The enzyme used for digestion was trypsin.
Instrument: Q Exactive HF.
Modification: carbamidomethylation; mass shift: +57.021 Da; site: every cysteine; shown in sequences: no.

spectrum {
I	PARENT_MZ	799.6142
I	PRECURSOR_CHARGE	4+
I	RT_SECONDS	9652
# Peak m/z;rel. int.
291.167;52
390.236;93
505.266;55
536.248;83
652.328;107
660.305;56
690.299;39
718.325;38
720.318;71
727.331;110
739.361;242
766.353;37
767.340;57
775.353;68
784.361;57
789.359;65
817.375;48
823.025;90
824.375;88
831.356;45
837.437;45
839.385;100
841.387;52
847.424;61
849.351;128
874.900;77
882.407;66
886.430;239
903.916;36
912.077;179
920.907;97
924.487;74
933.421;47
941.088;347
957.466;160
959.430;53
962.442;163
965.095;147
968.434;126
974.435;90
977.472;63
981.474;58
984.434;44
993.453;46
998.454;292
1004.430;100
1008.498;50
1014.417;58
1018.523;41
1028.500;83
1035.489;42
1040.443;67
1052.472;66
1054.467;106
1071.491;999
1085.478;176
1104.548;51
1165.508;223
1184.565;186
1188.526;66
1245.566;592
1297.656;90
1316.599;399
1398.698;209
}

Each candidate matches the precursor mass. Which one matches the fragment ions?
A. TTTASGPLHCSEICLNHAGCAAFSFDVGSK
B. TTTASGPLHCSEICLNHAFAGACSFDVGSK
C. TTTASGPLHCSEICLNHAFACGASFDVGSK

A
Ion matches (b and y): 20 for A, 17 for B and 16 for C.

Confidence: 99%
Peaks accounted for: {"y3": 291.167, "y4": 390.236, "y5": 505.266, "y6": 652.328, "y14-H2O^2": 718.325, "y14^2": 727.331, "y7": 739.361, "y15-H2O^2": 775.353, "y15^2": 784.361, "y22^3": 823.025, "y8": 886.430, "y25^3": 912.077, "y17^2": 920.907, "y26^3": 941.088, "y9": 957.466, "y18-H2O^2": 968.434, "y28^3": 998.454, "y10": 1028.500, "y20^2": 1085.478, "y21^2": 1165.508, "y11": 1188.526, "y12": 1245.566, "y13": 1316.599}